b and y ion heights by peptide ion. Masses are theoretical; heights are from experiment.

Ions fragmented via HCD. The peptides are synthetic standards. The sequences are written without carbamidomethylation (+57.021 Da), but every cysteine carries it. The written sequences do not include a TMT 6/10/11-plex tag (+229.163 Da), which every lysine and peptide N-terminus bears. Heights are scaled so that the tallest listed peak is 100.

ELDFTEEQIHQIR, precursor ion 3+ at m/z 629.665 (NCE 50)
175.119 (20) y1
277.164 (3) y4^2
288.203 (7) y2
359.213 (41) b1
416.262 (11) y3
472.297 (18) b2
553.320 (14) y4
587.324 (100) b3
666.405 (4) y5
734.392 (11) b4
794.463 (2) y6
835.440 (4) b5
964.482 (2) b6

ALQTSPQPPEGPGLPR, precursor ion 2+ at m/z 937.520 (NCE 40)
175.119 (21) y1
272.172 (24) y2
301.207 (100) b1
385.256 (4) y3
414.291 (53) b2
442.277 (3) y4
460.253 (3) y9^2
539.330 (16) y5
542.350 (62) b3
596.352 (74) y6
643.398 (26) b4
725.394 (5) y7
730.430 (30) b5
822.447 (13) y8
919.500 (40) y9
955.541 (18) b7
1047.558 (2) y10
1144.611 (32) y11
1231.643 (12) y12
1332.691 (10) y13
1460.749 (5) y14
1573.833 (3) y15

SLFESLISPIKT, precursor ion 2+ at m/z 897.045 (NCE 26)
317.202 (7) b1
430.286 (19) b2
477.323 (13) y2
577.355 (16) b3
687.460 (57) y4
706.397 (30) b4
774.492 (75) y5
793.429 (18) b5
837.516 (100) b11^2
887.576 (47) y6
906.513 (52) b6
1000.660 (13) y7
1019.597 (71) b7
1087.692 (31) y8
1106.630 (44) b8
1216.735 (17) y9
1316.766 (9) b10
1363.803 (18) y10
1476.887 (8) y11

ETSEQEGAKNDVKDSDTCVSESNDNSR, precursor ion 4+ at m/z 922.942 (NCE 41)
175.119 (34) y1
262.151 (13) y2
359.213 (35) b1
376.194 (100) y3
460.260 (22) b2
491.221 (8) y4
547.292 (13) b3
605.264 (7) y5
676.335 (29) b4
692.296 (34) y6
702.055 (4) b13^3
709.880 (8) b9^2
740.397 (21) b14^3
766.901 (8) b10^2
804.394 (23) b5
807.750 (27) b16^3
821.338 (10) y7
824.415 (45) b11^2
873.949 (8) b12^2
908.370 (33) y8
933.436 (18) b6
971.934 (5) y15^2
990.458 (16) b7
1007.439 (18) y9
1021.468 (17) y16^2
1061.495 (11) b8
1167.469 (12) y10
1172.216 (5) b26^3
1268.517 (42) y11
1383.544 (7) y12
1470.576 (28) y13
1585.603 (5) y14

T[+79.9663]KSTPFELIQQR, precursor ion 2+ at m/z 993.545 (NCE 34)
175.119 (39) y1
303.178 (11) y2
411.184 (15) b1
431.236 (14) y3
544.320 (10) y4
657.404 (43) y5
721.888 (10) b8^2
786.447 (7) y6
788.456 (100) y11^2
1030.568 (54) y8
1131.616 (13) y9
1218.648 (20) y10
1575.906 (13) y11

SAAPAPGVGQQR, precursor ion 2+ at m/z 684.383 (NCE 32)
175.119 (21) y1
303.178 (3) y2
317.202 (25) b1
371.204 (2) y7^2
388.239 (42) b2
459.276 (87) b3
488.258 (7) y4
556.329 (4) b4
587.326 (1) y5
627.366 (53) b5
644.347 (2) y6
741.400 (30) y7
781.441 (11) b7
812.437 (6) y8
880.509 (16) b8
909.490 (100) y9
937.530 (7) b9
980.527 (26) y10
1051.564 (23) y11
1065.589 (5) b10
1193.648 (10) b11